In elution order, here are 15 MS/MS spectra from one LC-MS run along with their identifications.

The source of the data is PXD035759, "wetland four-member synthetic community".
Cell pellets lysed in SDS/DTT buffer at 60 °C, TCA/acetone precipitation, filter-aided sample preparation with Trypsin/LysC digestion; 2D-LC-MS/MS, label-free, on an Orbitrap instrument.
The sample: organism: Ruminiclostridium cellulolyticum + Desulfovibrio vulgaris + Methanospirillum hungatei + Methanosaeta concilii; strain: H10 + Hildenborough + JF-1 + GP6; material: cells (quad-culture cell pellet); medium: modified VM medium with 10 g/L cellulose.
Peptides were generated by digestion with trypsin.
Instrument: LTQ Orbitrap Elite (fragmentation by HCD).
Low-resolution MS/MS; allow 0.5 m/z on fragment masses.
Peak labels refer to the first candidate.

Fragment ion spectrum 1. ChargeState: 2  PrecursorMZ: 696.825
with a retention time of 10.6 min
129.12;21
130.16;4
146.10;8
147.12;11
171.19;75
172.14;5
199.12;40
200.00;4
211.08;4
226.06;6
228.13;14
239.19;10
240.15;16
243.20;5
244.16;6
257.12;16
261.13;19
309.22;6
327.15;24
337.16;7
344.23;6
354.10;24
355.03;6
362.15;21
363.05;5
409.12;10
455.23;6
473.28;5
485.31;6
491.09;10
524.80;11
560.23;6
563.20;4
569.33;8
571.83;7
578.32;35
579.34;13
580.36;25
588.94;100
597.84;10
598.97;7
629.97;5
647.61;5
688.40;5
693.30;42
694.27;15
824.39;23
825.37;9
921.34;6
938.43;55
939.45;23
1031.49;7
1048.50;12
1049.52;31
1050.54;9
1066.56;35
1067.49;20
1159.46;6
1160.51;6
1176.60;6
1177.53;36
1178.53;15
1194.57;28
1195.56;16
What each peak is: 147.12: y1 +K | 261.13: y2 +N | 362.15: y3 +T | 578.32: y5 +SE | 693.30: y6 +D | 824.39: y7 +M | 938.43: y8 +N | 1066.56: y9 +Q | 1194.57: y10 +Q | 597.84: y10^2 | 199.12: b2 +VV | 327.15: b3 +Q | 455.23: b4 +Q | 569.33: b5 +N | 1031.49: b9 | 129.12: y1-H2O | 243.20: y2-H2O | 244.16: y2-NH3 | 344.23: y3-H2O | 473.28: y4-H2O | 560.23: y5-H2O | 921.34: y8-NH3 | 1048.50: y9-H2O | 524.80: y9-H2O^2 | 1176.60: y10-H2O | 1177.53: y10-NH3 | 588.94: y10-H2O^2 | 309.22: b3-H2O | 171.19: a2 | 363.05: y3 iso1 | 579.34: y5 iso1 | 694.27: y6 iso1 | 825.37: y7 iso1 | 939.45: y8 iso1 | 1067.49: y9 iso1 | 1178.53: y10-NH3 iso1 | 1195.56: y10 iso1
First choice: VVQQNMDSETNK
Probability: 0.99
Runners-up: n/a
Molecular formula: C55H93N17O23S | Calculated monoisotopic mass: 1391.6351 Da | Species: Ruminiclostridium cellulolyticum

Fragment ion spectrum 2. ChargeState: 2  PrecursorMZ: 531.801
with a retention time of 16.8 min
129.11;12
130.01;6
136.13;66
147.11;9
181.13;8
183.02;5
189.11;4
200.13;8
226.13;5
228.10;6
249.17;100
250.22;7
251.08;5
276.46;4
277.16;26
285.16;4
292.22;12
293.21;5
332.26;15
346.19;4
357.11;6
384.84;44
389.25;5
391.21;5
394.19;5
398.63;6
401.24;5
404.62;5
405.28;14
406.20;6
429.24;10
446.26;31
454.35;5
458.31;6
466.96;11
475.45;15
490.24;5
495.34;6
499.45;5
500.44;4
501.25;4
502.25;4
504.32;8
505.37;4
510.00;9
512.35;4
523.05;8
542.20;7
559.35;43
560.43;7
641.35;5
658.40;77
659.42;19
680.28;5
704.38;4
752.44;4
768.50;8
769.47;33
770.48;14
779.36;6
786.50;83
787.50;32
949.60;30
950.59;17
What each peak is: 147.11: y1 +K | 332.26: y3 +GQ | 446.26: y4 +N | 559.35: y5 +I | 658.40: y6 +V | 786.50: y7 +Q | 949.60: y8 +Y | 475.45: y8^2 | 277.16: b2 +IY | 405.28: b3 +Q | 504.32: b4 +V | 129.11: y1-H2O | 429.24: y4-NH3 | 641.35: y6-NH3 | 768.50: y7-H2O | 769.47: y7-NH3 | 249.17: a2 | 136.13: Y immonium | 560.43: y5 iso1 | 659.42: y6 iso1 | 787.50: y7 iso1 | 950.59: y8 iso1
First choice: IYQVINGQK
Probability: 0.99
Runners-up: n/a
Molecular formula: C48H79N13O14 | Calculated monoisotopic mass: 1061.5869 Da | Species: Ruminiclostridium cellulolyticum

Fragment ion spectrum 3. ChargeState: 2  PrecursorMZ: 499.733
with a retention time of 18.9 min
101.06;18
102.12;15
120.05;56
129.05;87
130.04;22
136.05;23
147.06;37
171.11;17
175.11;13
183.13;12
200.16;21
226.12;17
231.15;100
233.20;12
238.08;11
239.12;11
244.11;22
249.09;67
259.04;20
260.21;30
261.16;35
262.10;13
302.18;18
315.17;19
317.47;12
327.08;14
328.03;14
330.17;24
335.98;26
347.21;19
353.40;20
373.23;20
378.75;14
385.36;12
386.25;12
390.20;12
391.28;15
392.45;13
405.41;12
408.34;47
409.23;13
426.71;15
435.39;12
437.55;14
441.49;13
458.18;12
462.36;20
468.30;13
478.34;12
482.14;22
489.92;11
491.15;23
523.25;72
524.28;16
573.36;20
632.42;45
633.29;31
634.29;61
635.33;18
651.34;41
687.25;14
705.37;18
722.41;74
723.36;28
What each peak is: 147.06: y1 +K | 261.16: y2 +N | 408.34: y3 +F | 523.25: y4 +D | 651.34: y5 +Q | 722.41: y6 +A | 435.39: y7^2 +F | 129.05: y1-H2O | 244.11: y2-NH3 | 390.20: y3-H2O | 705.37: y6-NH3 | 259.04: b2-H2O | 330.17: b3-H2O | 458.18: b4-H2O | 249.09: a2 | 120.05: F immonium | 409.23: y3 iso1 | 524.28: y4 iso1 | 723.36: y6 iso1
First choice: EFAQDFNK
Probability: 0.99
Runners-up: n/a
Molecular formula: C45H63N11O15 | Calculated monoisotopic mass: 997.4505 Da | Species: Ruminiclostridium cellulolyticum

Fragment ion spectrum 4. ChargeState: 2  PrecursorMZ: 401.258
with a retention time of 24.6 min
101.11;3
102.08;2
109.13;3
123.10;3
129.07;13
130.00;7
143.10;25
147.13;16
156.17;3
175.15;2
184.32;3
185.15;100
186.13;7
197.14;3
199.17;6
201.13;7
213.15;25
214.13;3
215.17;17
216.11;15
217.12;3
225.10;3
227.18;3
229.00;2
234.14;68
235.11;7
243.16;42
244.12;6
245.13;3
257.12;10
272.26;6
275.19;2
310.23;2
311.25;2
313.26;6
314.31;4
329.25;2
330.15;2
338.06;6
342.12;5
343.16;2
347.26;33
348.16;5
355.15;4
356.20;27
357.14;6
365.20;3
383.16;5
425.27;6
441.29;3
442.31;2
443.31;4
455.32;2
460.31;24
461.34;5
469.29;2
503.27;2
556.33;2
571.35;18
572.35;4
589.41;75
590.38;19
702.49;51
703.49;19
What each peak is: 147.13: y1 +K | 234.14: y2 +S | 347.26: y3 +I | 460.31: y4 +L | 589.41: y5 +E | 702.49: y6 +L | 213.15: b2 +VL | 342.12: b3 +E | 455.32: b4 +L | 129.07: y1-H2O | 329.25: y3-H2O | 443.31: y4-NH3 | 571.35: y5-H2O | 185.15: a2 | 461.34: y4 iso1 | 590.38: y5 iso1 | 703.49: y6 iso1
First choice: VLELISK
Probability: 0.99
Runners-up: n/a
Molecular formula: C37H68N8O11 | Calculated monoisotopic mass: 800.5008 Da | Species: Ruminiclostridium cellulolyticum

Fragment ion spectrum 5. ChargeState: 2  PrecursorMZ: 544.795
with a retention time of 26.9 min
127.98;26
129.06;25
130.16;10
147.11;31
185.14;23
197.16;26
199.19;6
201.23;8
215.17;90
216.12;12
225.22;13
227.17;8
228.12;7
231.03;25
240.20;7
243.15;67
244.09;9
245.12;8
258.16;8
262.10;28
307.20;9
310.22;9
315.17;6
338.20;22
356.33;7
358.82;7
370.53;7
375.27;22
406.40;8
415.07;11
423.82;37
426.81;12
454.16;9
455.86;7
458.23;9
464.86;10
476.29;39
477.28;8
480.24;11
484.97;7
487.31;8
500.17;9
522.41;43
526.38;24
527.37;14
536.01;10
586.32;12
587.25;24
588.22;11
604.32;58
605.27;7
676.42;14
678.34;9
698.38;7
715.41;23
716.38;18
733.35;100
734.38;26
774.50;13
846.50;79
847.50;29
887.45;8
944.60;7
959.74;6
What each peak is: 147.11: y1 +K | 262.10: y2 +D | 375.27: y3 +L | 476.29: y4 +T | 604.32: y5 +Q | 733.35: y6 +E | 846.50: y7 +L | 423.82: y7^2 | 480.24: y8^2 +L | 243.15: b2 +EL | 356.33: b3 +L | 458.23: y4-H2O | 586.32: y5-H2O | 715.41: y6-H2O | 225.22: b2-H2O | 338.20: b3-H2O | 215.17: a2 | 536.01: p-H2O^2 | 477.28: y4 iso1 | 605.27: y5 iso1 | 734.38: y6 iso1 | 847.50: y7 iso1
First choice: ELLEQTLDK
Probability: 0.99
Runners-up: n/a
Molecular formula: C47H81N11O18 | Calculated monoisotopic mass: 1087.5761 Da | Species: Ruminiclostridium cellulolyticum

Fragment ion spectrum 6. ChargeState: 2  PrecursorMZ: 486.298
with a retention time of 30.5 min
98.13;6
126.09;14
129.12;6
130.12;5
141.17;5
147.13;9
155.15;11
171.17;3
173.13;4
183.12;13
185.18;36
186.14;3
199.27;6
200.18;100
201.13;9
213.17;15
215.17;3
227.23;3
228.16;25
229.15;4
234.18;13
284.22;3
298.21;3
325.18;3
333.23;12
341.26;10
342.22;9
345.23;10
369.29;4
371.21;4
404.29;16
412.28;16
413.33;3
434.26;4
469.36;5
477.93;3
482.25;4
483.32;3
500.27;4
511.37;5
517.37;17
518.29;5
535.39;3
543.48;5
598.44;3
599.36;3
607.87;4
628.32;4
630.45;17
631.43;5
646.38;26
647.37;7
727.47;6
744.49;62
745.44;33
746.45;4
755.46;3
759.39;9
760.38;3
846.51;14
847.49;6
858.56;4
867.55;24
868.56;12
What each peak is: 147.13: y1 +K | 234.18: y2 +S | 333.23: y3 +V | 404.29: y4 +A | 517.37: y5 +L | 630.45: y6 +L | 744.49: y7 +N | 228.16: b2 +NI | 342.22: b3 +N | 129.12: y1-H2O | 500.27: y5-NH3 | 727.47: y7-NH3 | 325.18: b3-NH3 | 200.18: a2 | 518.29: y5 iso1 | 631.43: y6 iso1 | 745.44: y7 iso1
First choice: NINLLAVSK
Probability: 0.99
Runners-up: n/a
Molecular formula: C43H78N12O13 | Calculated monoisotopic mass: 970.5811 Da | Species: Ruminiclostridium cellulolyticum

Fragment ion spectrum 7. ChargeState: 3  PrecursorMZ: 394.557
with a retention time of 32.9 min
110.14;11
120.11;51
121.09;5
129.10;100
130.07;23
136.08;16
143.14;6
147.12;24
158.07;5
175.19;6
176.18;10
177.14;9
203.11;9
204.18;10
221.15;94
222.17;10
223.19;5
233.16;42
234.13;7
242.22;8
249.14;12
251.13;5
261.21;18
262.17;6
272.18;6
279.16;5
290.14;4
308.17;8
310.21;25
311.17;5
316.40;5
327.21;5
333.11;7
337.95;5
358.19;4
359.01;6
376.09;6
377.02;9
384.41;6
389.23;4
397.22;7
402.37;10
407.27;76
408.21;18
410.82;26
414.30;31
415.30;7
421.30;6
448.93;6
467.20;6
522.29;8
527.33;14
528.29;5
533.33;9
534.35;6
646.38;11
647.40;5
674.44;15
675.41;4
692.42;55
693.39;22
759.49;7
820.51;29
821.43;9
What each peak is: 147.12: y1 +K | 310.21: y2 +Y | 407.27: y3 +P | 204.18: y3^2 | 522.29: y4 +D | 692.42: y6 +GL | 820.51: y7 +K | 410.82: y7^2 | 249.14: b2 +TF | 129.10: y1-H2O | 389.23: y3-H2O | 221.15: a2 | 120.11: F immonium | 136.08: Y immonium | 408.21: y3 iso1 | 693.39: y6 iso1 | 821.43: y7 iso1
First choice: TFIKGLDPYK
Probability: 0.99
Runners-up: n/a
Molecular formula: C57H88N12O15 | Calculated monoisotopic mass: 1180.6492 Da | Species: Ruminiclostridium cellulolyticum

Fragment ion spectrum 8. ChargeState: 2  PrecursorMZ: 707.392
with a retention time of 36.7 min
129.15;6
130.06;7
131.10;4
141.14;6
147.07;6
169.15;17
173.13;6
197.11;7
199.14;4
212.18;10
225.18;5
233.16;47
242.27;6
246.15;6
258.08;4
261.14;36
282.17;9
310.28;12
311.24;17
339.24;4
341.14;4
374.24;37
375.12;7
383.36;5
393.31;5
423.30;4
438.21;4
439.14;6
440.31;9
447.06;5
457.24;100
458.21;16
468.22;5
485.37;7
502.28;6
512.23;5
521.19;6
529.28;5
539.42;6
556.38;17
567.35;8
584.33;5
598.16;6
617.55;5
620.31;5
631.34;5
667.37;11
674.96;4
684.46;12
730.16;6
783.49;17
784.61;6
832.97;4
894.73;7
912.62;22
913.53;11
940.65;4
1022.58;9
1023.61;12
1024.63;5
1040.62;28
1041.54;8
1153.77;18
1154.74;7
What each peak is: 147.07: y1 +K | 246.15: y2 +V | 457.24: y4 +PN | 556.38: y5 +V | 684.46: y6 +Q | 783.49: y7 +V | 912.62: y8 +E | 1040.62: y9 +Q | 1153.77: y10 +L | 261.14: b2 +M(ox)L | 374.24: b3 +L | 502.28: b4 +Q | 631.34: b5 +E | 129.15: y1-H2O | 130.06: y1-NH3 | 440.31: y4-NH3 | 539.42: y5-NH3 | 667.37: y6-NH3 | 1022.58: y9-H2O | 1023.61: y9-NH3 | 485.37: b4-NH3 | 940.65: b8-NH3 | 233.16: a2 | 375.12: b3 iso1 | 458.21: y4 iso1 | 784.61: y7 iso1 | 913.53: y8 iso1 | 1024.63: y9-NH3 iso1 | 1041.54: y9 iso1 | 1154.74: y10 iso1
First choice: M(ox)LLQEVQVPNVK
Probability: 0.99
Runners-up: n/a
Molecular formula: C62H108N16O19S | Calculated monoisotopic mass: 1412.7697 Da | Species: Ruminiclostridium cellulolyticum

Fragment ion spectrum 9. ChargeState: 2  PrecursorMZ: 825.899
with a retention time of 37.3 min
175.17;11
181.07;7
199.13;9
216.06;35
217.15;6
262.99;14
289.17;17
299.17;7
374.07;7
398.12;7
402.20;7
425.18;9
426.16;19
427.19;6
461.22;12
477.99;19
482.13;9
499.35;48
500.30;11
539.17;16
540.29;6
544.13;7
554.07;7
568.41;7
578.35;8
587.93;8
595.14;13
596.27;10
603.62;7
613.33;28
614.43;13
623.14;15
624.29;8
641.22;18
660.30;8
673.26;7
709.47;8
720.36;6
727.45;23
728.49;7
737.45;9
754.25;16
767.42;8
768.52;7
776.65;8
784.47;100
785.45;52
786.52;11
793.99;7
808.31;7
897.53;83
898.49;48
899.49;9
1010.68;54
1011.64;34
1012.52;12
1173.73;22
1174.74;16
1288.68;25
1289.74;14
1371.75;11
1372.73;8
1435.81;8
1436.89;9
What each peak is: 175.17: y1 +R | 289.17: y2 +N | 402.20: y3 +L | 499.35: y4 +P | 613.33: y5 +N | 727.45: y6 +N | 784.47: y7 +G | 897.53: y8 +L | 1010.68: y9 +L | 1173.73: y10 +Y | 1288.68: y11 +D | 1435.81: y12 +M(ox) | 216.06: b2 +SQ | 477.99: b4 +M(ox)D | 641.22: b5 +Y | 754.25: b6 +L | 767.42: y7-NH3 | 199.13: b2-NH3 | 461.22: b4-NH3 | 623.14: b5-H2O | 737.45: b6-NH3 | 500.30: y4 iso1 | 614.43: y5 iso1 | 728.49: y6 iso1 | 785.45: y7 iso1 | 898.49: y8 iso1 | 1011.64: y9 iso1 | 1174.74: y10 iso1 | 1289.74: y11 iso1 | 1436.89: y12 iso1
First choice: SQM(ox)DYLLGNNPLNR
Probability: 0.99
Runners-up: n/a
Molecular formula: C69H111N21O24S | Calculated monoisotopic mass: 1649.7832 Da | Species: Ruminiclostridium cellulolyticum

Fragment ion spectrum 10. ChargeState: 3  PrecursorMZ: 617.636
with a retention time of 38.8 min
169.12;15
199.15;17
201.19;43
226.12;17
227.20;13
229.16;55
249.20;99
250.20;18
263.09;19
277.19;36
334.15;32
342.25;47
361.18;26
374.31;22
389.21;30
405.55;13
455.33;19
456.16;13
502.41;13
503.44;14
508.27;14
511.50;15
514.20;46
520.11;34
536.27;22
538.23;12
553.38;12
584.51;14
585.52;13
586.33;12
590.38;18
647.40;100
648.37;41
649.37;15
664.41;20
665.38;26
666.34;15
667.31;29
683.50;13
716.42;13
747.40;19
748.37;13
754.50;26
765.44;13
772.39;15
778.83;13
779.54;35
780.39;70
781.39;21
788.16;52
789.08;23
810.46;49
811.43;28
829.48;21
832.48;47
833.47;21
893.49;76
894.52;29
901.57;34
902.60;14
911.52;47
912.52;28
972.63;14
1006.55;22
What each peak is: 374.31: y3 +QVK | 503.44: y4 +E | 590.38: y5 +S | 647.40: y6 +G | 810.46: y7 +Y | 911.52: y8 +T | 520.11: y9^2 +Q | 788.16: y14^2 | 277.19: b2 +YL | 502.41: b5 +PAG | 665.38: b6 +Y | 229.16: y2-NH3 | 249.20: a2 | 648.37: y6 iso1 | 666.34: b6 iso1 | 811.43: y7 iso1 | 912.52: y8 iso1
First choice: YLPAGYFQTYGSEQVK
Probability: 0.99
Runners-up: n/a
Molecular formula: C87H123N19O26 | Calculated monoisotopic mass: 1849.8887 Da | Species: Ruminiclostridium cellulolyticum

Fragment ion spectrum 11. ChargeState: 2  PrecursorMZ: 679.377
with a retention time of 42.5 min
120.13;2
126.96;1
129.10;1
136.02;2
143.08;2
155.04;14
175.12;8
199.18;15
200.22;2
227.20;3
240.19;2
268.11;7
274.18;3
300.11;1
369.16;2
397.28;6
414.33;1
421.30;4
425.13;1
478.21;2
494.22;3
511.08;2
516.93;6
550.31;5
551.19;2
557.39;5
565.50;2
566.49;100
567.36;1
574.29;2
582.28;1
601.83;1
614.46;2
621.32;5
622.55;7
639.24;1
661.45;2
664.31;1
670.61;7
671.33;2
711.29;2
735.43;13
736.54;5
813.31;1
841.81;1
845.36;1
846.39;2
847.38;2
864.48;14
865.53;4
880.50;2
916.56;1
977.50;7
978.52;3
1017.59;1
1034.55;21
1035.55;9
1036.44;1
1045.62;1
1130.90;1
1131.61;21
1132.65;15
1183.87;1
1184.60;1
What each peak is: 175.12: y1 +R | 274.18: y2 +V | 421.30: y3 +F | 550.31: y4 +E | 621.32: y5 +A | 735.43: y6 +N | 864.48: y7 +E | 977.50: y8 +L | 1034.55: y9 +G | 1131.61: y10 +P | 566.49: y10^2 | 227.20: b2 +LI | 494.22: b5 +PGL | 557.39: y10-H2O^2 | 199.18: a2 | 670.61: p-H2O^2 | 120.13: F immonium | 551.19: y4 iso1 | 736.54: y6 iso1 | 865.53: y7 iso1 | 978.52: y8 iso1 | 1035.55: y9 iso1 | 1132.65: y10 iso1
First choice: LIPGLENAEFVR
Probability: 0.99
Runners-up: n/a
Molecular formula: C62H100N16O18 | Calculated monoisotopic mass: 1356.7402 Da | Species: Ruminiclostridium cellulolyticum

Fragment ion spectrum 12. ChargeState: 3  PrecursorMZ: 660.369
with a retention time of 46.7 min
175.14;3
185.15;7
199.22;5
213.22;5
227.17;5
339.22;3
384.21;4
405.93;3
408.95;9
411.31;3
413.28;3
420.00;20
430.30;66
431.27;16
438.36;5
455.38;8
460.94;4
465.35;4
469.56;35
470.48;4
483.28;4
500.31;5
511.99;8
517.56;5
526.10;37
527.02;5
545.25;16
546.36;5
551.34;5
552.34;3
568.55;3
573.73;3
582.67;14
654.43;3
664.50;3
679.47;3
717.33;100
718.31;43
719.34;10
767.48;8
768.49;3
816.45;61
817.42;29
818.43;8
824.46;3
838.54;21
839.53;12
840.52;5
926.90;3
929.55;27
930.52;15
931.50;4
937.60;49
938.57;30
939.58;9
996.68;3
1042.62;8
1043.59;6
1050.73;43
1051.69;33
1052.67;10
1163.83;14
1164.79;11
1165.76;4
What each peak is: 175.14: y1 +R | 430.30: y4 +PAS | 545.25: y5 +D | 717.33: y7 +GD | 816.45: y8 +V | 408.95: y8^2 | 929.55: y9 +I | 465.35: y9^2 | 1042.62: y10 +I | 500.31: b5 | 767.48: b8 +PGL | 838.54: b9 +A | 420.00: b9^2 | 937.60: b10 +V | 469.56: b10^2 | 1050.73: b11 +I | 526.10: b11^2 | 1163.83: b12 +I | 582.67: b12^2 | 413.28: y4-NH3 | 199.22: b2-NH3 | 483.28: b5-NH3 | 431.27: y4 iso1 | 546.36: y5 iso1 | 718.31: y7 iso1 | 768.49: b8 iso1 | 817.42: y8 iso1 | 839.53: b9 iso1 | 930.52: y9 iso1 | 938.57: b10 iso1 | 1043.59: y10 iso1 | 1051.69: b11 iso1 | 1164.79: b12 iso1
First choice: SKGINPGLAVIIVGDDPASR
Probability: 0.99
Runners-up: n/a
Molecular formula: C86H147N25O28 | Calculated monoisotopic mass: 1978.0847 Da | Species: Ruminiclostridium cellulolyticum

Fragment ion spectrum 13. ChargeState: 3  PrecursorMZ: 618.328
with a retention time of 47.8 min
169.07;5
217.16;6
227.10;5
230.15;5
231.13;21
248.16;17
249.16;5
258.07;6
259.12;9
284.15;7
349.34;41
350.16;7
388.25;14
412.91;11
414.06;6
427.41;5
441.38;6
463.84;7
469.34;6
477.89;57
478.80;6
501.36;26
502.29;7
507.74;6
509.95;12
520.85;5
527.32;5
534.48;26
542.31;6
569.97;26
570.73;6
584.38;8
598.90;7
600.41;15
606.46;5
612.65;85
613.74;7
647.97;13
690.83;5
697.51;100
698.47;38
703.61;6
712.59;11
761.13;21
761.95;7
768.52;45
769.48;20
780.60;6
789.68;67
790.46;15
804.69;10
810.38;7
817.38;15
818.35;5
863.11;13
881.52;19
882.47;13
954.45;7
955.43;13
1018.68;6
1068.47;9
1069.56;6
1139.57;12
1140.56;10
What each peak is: 388.25: y3 +VNR | 501.36: y4 +L | 600.41: y5 +V | 697.51: y6 +P | 349.34: y6^2 | 768.52: y7 +A | 881.52: y8 +L | 441.38: y8^2 | 1018.68: y9 +H | 509.95: y9^2 | 647.97: y11^2 +FE | 712.59: y12^2 +E | 761.13: y13^2 +P | 789.68: y14^2 +G | 863.11: y15^2 +F | 258.07: b2-H2O | 259.12: b2-NH3 | 542.31: b5-NH3 | 817.38: b7-H2O | 954.45: b8-H2O | 955.43: b8-NH3 | 477.89: b8-H2O^2 | 1068.47: b9-NH3 | 534.48: b9-H2O^2 | 1139.57: b10-NH3 | 248.16: a2 | 569.97: b10-H2O^2 or y15-H2O^3 | 612.65: p-H2O^3 | 502.29: y4 iso1 | 698.47: y6 iso1 | 769.48: y7 iso1 | 882.47: y8 iso1 | 1069.56: b9-NH3 iso1 | 1140.56: b10-NH3 iso1
First choice: QFGPEFEHLAPVLVNR
Probability: 0.99
Runners-up: n/a
Molecular formula: C86H129N23O23 | Calculated monoisotopic mass: 1851.9632 Da | Species: Ruminiclostridium cellulolyticum

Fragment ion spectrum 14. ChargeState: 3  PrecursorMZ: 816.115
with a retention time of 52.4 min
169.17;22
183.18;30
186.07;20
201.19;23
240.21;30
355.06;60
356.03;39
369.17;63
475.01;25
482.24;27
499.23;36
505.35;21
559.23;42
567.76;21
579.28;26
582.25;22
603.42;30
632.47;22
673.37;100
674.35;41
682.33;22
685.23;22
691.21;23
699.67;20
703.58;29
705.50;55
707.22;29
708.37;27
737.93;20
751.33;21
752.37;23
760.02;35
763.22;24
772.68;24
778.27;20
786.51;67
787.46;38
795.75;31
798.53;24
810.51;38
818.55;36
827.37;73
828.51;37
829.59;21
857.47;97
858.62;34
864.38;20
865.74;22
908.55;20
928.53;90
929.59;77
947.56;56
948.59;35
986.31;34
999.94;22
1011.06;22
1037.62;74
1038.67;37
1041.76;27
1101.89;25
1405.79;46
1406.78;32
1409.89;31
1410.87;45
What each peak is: 559.23: y5 | 673.37: y6 +N | 786.51: y7 +I | 857.47: y8 +A | 928.53: y9 +A | 1041.76: y10 +L | 1409.89: y14 | 705.50: y14^2 | 499.23: b5 | 827.37: b8 +SLQ | 1037.62: b10 +PI | 603.42: b12^2 +PA | 1405.79: b14 +AE | 703.58: b14^2 | 760.02: b15^2 +L | 795.75: b16^2 +A | 482.24: b5-NH3 | 682.33: b7-NH3 | 674.35: y6 iso1 | 787.46: y7 iso1 | 828.51: b8 iso1 | 858.62: y8 iso1 | 1038.67: b10 iso1 | 1406.78: b14 iso1
First choice: LGDNVSLQPIPAAELAAINGVLDR
Probability: 0.90
Runners-up: n/a
Molecular formula: C107H180N30O35 | Calculated monoisotopic mass: 2445.3227 Da | Species: Nitratidesulfovibrio vulgaris

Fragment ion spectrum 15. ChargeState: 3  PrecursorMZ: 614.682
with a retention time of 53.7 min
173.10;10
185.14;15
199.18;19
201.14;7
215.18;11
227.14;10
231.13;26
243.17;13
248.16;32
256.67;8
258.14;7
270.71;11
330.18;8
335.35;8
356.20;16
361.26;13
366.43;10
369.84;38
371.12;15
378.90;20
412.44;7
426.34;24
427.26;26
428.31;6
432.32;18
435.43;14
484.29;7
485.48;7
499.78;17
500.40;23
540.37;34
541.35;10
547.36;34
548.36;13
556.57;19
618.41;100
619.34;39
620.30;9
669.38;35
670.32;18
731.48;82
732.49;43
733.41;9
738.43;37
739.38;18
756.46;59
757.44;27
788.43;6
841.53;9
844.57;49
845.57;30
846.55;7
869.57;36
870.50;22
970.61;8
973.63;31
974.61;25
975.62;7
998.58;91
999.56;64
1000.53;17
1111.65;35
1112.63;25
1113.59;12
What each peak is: 248.16: y2 +TK | 361.26: y3 +I | 432.32: y4 +A | 547.36: y5 +D | 618.41: y6 +A | 731.48: y7 +I | 366.43: y7^2 | 844.57: y8 +L | 973.63: y9 +E | 356.20: b3 +RAQ | 427.26: b4 +A | 540.37: b5 +I | 270.71: b5^2 | 669.38: b6 +E | 335.35: b6^2 | 756.46: b7 +S | 378.90: b7^2 | 869.57: b8 +L | 435.43: b8^2 | 998.58: b9 +E | 499.78: b9^2 | 1111.65: b10 +L | 556.57: b10^2 | 231.13: y2-NH3 | 738.43: b7-H2O | 426.34: b8-H2O^2 | 970.61: a9 | 428.31: b4 iso1 | 541.35: b5 iso1 | 548.36: y5 iso1 | 619.34: y6 iso1 | 670.32: b6 iso1 | 732.49: y7 iso1 | 757.44: b7 iso1 | 845.57: y8 iso1 | 870.50: b8 iso1 | 999.56: b9 iso1 | 1112.63: b10 iso1
First choice: RAQAIESLELIADAITK
Probability: 0.99
Runners-up: n/a
Molecular formula: C80H140N22O27 | Calculated monoisotopic mass: 1841.0258 Da | Species: Ruminiclostridium cellulolyticum